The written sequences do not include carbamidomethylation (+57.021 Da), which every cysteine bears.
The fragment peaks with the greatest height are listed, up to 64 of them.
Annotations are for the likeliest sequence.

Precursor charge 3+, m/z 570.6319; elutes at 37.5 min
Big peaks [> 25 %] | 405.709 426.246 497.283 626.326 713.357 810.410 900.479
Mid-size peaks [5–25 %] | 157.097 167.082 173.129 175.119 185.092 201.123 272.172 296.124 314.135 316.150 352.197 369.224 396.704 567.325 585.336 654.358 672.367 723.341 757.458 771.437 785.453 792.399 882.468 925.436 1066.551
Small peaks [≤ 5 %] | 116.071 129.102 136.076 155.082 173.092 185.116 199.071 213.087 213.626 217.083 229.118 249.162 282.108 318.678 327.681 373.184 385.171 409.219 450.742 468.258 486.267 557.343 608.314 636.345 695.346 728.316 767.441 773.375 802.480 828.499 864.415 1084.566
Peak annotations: y1 +R = 175.119; y2 +P = 272.172; y3 +P = 369.224; y3(2+) = 185.116; y4 +G = 426.246; y4(2+) = 213.626; y5 +A = 497.283; y6 +E = 626.326; y7 +S = 713.357; y8 +P = 810.410; y8(2+) = 405.709; y9 +D = 925.436; b8(2+) = 450.742; y3-NH3 = 352.197; y4-NH3 = 409.219; y6-H2O = 608.314; y7-H2O = 695.346; y8-H2O = 792.399; y8-H2O(2+) = 396.704; b10-H2O = 1066.551; a2 = 217.083; GP internal = 155.082; PS-CO internal = 157.097; PS-H2O internal = 167.082; SL-CO internal = 173.129; PS internal = 185.092; SL internal = 201.123; DP internal = 213.087; LD internal = 229.118; PSE-H2O internal = 296.124; PSE internal = 314.135; SLD internal = 316.150; PSEA internal = 385.171
What it could be:
- EN(deam)KIVSLDPSEAGPPR: good
Error: +6.2 ppm
Intensity explained: 61%
Protein: Signaling lymphocytic activation molecule (SLAMF1, Q13291)
Protein positions: 75-90
Organism: Homo sapiens
Order taken from the database: E1-L7

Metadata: Sample organism: Homo sapiens. Fragmentation: HCD.